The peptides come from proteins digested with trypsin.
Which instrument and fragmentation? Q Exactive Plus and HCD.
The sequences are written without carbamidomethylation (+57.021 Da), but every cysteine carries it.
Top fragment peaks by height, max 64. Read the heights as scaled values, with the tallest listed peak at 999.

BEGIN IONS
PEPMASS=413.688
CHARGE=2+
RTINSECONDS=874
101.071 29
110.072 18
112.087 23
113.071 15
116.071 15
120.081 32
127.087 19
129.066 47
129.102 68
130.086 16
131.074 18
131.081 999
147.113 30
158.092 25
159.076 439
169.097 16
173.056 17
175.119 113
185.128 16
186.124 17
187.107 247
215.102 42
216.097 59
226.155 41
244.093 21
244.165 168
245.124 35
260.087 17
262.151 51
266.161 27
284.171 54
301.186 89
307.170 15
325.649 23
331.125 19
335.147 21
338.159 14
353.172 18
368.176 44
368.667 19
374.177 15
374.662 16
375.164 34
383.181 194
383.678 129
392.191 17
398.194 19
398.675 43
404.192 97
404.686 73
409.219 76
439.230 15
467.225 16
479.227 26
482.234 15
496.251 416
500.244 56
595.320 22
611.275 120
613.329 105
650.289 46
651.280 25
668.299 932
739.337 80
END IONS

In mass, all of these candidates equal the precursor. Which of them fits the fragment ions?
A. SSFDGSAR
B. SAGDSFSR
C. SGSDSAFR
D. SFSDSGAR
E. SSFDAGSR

B.

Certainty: 99%
Annotation:
m/z 131.081: a2
m/z 668.299: y6
m/z 159.076: b2
m/z 496.251: y4
m/z 611.275: y5
m/z 175.119: y1
m/z 739.337: y7
m/z 409.219: y3
m/z 404.686: prec-18(2+)
m/z 216.097: b3
m/z 262.151: y2
m/z 129.066: int. AG
m/z 650.289: y6-18
m/z 245.124: y2-17
m/z 120.081: immonium F
m/z 101.071: int. AG-28
m/z 479.227: y4-17
m/z 158.092: y1-17
m/z 325.649: y6-18(2+)
m/z 112.087: immonium R-17
m/z 244.093: int. AGD
m/z 331.125: b4
m/z 173.056: int. GD
m/z 392.191: y3-17
m/z 260.087: int. GDS